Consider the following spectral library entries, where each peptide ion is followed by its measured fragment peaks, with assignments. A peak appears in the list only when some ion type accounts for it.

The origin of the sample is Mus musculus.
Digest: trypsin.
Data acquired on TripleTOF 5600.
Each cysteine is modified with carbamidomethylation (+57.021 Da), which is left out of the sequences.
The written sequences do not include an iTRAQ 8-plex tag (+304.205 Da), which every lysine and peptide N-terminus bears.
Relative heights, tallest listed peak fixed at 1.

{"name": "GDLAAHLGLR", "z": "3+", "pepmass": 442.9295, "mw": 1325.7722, "mz": [110.070, 175.117, 209.104, 223.154, 251.148, 271.178, 345.225, 362.233, 458.311, 477.258, 590.339, 595.366, 661.387, 666.400, 732.412, 737.453], "intensity": [0.47, 0.31, 0.11, 0.12, 0.12, 0.06, 0.27, 0.27, 0.33, 1.00, 0.32, 0.08, 0.26, 0.13, 0.09, 0.14], "assignment": ["immonium H", "y1", "int(AH)", "int(HL-CO)", "int(HL)", "y2-NH3", "y3", "b1", "y4", "b2", "b3", "y5", "b4", "y6", "b5", "y7"]}
Assignment confidence: 0.99

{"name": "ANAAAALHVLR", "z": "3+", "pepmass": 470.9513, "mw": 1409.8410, "mz": [110.070, 158.089, 175.118, 209.138, 237.133, 251.151, 288.204, 305.208, 350.218, 376.244, 387.268, 393.222, 462.297, 490.289, 524.327, 533.329, 561.326, 632.362, 637.416, 703.397, 708.450, 774.436, 779.487], "intensity": [0.43, 0.09, 0.33, 0.15, 0.19, 0.14, 0.12, 0.20, 0.08, 0.43, 0.20, 0.11, 0.07, 1.00, 0.33, 0.15, 0.63, 0.27, 0.18, 0.15, 0.24, 0.16, 0.35], "assignment": ["immonium H", "y1-NH3", "y1", "int(HV-CO)", "int(HV)", "int(LH)", "y2", "tag ion", "int(LHV)", "b1", "y3", "int(AALH)", "a2", "b2", "y4", "a3", "b3", "b4", "y5", "b5", "y6", "b6", "y7"]}
Assignment confidence: 0.99